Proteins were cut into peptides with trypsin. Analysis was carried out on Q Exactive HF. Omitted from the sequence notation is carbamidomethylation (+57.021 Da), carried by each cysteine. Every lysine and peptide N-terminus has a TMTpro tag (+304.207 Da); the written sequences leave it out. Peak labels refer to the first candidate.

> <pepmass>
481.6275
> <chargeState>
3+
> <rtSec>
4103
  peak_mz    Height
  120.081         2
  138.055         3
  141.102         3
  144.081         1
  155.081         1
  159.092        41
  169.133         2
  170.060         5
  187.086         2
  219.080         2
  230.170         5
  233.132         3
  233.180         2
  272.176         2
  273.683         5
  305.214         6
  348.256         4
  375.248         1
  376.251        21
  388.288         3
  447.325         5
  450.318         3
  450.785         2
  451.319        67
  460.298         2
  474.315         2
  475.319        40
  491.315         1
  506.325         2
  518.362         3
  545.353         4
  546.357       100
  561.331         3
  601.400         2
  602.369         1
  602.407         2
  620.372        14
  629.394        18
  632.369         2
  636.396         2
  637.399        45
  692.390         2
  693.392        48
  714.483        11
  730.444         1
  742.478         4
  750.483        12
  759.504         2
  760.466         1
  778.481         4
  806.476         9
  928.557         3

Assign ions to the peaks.
immonium W 159.092
int AM[Oxidation] 219.080
tag ion 305.214
a1+ 348.256
b1+ 376.251
a2+ 447.325
y1+ 451.319
prec-CH4SO+++ 460.298
b2+ 475.319
a3+ 518.362
b3+ 546.357
y2-NH3+ 620.372
b4-CH4SO+ 629.394
y2+ 637.399
b4+ 693.392
b5-CH4SO+ 742.478
y3+ 750.483
a5+ 778.481
b5+ 806.476
b6-CH4SO+ 928.557

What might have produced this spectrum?
AVAM[Oxidation]LWK
Posterior probability: 0.99